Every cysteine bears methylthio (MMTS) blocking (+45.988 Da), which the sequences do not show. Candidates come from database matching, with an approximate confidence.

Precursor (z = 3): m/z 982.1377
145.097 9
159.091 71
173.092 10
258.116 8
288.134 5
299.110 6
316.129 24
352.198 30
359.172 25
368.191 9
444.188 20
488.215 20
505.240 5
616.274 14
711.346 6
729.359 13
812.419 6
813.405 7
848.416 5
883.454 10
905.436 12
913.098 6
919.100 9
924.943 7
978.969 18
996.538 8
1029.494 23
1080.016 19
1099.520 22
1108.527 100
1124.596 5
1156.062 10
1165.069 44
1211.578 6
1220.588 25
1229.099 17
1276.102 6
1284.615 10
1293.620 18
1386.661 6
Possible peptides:
1) TAWEQLGTTFNDEAQQQLAH[Oxidation]HGLPHV (prob. 25%)
2) TAWEQLGTTFNDEAQQQLAHH[Oxidation]GLPHV (prob. 25%)
3) TAWEQLGTTFNDEAQQQLAHHGLP[Oxidation]HV (prob. 20%)
These differ only in where the modification sits.
Observed mass: 2943.391 Da
Peak assignments (first sequence): 1108.53 is y(20)++, 159.09 is immonium W, 1165.07 is y(21)++, 352.20 is y(3), 359.17 is b(3), 1220.59 is y(22)-NH3++, 316.13 is WE internal, 1029.49 is y(18)++, 1099.52 is y(20)-H2O++, 444.19 is WEQ internal, 488.22 is b(4), 1080.02 is y(19)++, 978.97 is y(17)++, 1293.62 is y(23)++, 1229.10 is y(22)++, 616.27 is b(5), 729.36 is b(6), 905.44 is y(16)++, 1284.62 is y(23)-H2O++, 1156.06 is y(21)-H2O++, 883.45 is y(8), 173.09 is b(2), 145.10 is a(2), 996.54 is y(9), 711.35 is b(6)-H2O, 812.42 is y(7), 1386.66 is y(24)++, 1124.60 is y(10), 848.42 is y(15)++, 288.13 is WE-CO internal

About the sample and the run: The sample was prepared from Heligmosomoides polygyrus bakeri. Conditions of this sample: material: excretory-secretory products; time: L4 stage (6 days post infection). Digestion enzyme: trypsin. Note that the instrument was LTQ Orbitrap Elite.